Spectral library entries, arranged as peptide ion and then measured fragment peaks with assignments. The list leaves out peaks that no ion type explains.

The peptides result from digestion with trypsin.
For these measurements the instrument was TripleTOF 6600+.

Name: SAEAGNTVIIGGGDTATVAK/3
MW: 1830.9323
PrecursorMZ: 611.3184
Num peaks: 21
129.103 5 y1-H2O+
131.083 9 a2+
159.074 11 b2+
201.086 5 int. AE
201.122 7 y2-NH3+
218.152 5 y2+
284.200 7 int. IIG
288.120 10 b3+
614.243 9 b7-NH3+
631.278 18 b7+
712.322 25 b8-H2O+
730.330 27 b8+
762.398 8 y8+
819.428 27 y9+
825.406 5 b9-H2O+
826.396 9 b9-NH3+
843.428 18 b9+
876.438 100 y10+
989.537 50 y11+
1102.607 23 y12+
1473.767 2 y16+
How sure: 99%

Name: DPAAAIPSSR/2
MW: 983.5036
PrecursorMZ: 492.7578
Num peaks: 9
185.093 30 a2+
213.085 20 b2+
284.121 40 b3+
355.159 30 b4+
446.237 100 y4+
539.285 20 b6+
559.315 51 y5+
630.361 80 y6+
701.394 60 y7+
How sure: 99%